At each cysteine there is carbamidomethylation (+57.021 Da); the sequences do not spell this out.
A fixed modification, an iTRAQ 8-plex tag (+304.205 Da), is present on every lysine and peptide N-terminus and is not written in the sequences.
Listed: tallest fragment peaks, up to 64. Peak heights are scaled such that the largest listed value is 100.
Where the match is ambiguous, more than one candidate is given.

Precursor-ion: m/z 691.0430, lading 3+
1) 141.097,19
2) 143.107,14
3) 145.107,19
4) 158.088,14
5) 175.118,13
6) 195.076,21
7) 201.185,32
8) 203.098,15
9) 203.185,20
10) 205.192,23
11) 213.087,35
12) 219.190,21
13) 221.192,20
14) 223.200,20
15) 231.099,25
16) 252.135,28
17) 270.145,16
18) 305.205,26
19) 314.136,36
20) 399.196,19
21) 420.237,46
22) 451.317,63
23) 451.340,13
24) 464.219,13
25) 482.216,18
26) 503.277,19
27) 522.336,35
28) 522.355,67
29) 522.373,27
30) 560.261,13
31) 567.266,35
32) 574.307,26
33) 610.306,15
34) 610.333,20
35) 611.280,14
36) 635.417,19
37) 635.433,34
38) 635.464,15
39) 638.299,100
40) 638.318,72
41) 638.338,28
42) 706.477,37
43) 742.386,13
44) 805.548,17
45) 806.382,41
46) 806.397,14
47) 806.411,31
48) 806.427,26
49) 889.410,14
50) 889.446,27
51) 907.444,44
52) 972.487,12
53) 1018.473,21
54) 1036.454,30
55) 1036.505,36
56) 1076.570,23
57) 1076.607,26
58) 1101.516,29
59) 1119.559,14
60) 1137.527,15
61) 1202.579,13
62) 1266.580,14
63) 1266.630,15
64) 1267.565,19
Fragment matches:
y1+ +K	451.317
y2+ +A	522.355
y3+ +L	635.433
y4+ +A	706.477
y5+ +V	805.548
b1+ +D	420.237
b2+ +M[Oxidation]	567.266
b3+ +A	638.318
b5+ +PA	806.397
b6+ +T	907.444
b7+ +E	1036.505
b8+ +T	1137.527
b9+ +E	1266.580
b2-CH4SO+	503.277
b6-H2O+	889.446
b7-CH4SO+	972.487
b7-H2O+	1018.473
b9-CH4SO+	1202.579
a3+	610.306
PAT-H2O internal	252.135
PAT internal	270.145
Best candidate: DM[Oxidation]APATETEVALAK
Conf.: 0.99
Modifications: oxidation on M2
Monoisotopic mass: 2070.1128 Da
Error: -2.7 ppm
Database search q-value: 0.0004
Measured neutral mass: 2070.107 Da
Residues the ladder does not order: P4-A5

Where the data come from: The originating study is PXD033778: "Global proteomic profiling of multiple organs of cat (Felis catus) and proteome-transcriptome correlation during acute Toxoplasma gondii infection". The specimen is from Felis catus. Sample details: time: 7 days post-infection. Proteins were digested with trypsin. What were the spectra measured on? TripleTOF 5600.